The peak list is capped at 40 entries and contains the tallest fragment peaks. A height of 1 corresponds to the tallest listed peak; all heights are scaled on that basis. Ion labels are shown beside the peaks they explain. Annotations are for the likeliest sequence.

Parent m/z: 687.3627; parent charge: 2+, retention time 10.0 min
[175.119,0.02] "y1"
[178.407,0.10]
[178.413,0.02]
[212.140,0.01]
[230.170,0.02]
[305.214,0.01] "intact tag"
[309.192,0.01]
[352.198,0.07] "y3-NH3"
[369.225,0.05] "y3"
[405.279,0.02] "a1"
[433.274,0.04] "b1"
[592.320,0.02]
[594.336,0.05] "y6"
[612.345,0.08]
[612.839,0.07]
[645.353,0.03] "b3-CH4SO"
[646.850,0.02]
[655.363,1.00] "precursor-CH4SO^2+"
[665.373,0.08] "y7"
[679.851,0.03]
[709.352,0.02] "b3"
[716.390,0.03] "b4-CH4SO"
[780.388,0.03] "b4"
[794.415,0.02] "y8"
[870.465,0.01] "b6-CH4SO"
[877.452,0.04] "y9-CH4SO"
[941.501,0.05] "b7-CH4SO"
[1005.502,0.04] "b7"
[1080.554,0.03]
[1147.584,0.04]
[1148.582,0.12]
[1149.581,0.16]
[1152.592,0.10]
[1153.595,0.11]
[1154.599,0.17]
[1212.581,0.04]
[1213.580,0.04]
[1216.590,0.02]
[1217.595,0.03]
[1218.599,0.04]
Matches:
1) (+304.21)-QM(+15.99)EAPGAPPR (very high)
Intensity explained: 56% | Bonds covered: 6 of 9 | From protein: Neugrin (NGRN, Q9NPE2) | Position in protein: 72-81 | Observed mass: 1372.711 Da

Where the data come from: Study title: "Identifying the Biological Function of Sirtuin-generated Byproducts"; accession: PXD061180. Species sampled: Homo sapiens. Sample conditions: strain: HCT116; material: cell lysate; extract: soluble fraction after 48-58 °C heat gradient; multiplexed treatments: water control, O-acetyl-ADP-ribose, ADP-ribose, nicotinamide, NAD, AMP (1 mM each). The proteins underwent trypsin digestion. Instrument: Orbitrap Fusion Lumos (fragmentation by HCD).